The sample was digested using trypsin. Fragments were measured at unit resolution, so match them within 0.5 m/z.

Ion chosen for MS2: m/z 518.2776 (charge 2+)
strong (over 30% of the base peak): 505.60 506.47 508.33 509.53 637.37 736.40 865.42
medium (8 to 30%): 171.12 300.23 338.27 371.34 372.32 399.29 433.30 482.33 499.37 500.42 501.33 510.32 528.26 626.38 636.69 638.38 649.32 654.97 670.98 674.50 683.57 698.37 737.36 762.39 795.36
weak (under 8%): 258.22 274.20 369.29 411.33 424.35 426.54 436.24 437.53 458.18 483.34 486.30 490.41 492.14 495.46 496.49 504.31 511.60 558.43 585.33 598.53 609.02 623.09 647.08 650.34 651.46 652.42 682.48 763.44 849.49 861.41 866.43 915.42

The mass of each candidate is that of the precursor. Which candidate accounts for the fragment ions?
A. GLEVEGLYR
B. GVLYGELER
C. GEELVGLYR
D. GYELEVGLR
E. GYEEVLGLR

A; GLEVEGLYR.

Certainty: 99%
Peaks accounted for:
338.27,y2
508.33,y4
637.37,y5
736.40,y6
865.42,y7
171.12,b2
300.23,b3
399.29,b4
528.26,b5
585.33,b6
698.37,b7
861.41,b8
433.30,y3-H2O or y7++
638.38,y5 isotope
737.36,y6 isotope
866.43,y7 isotope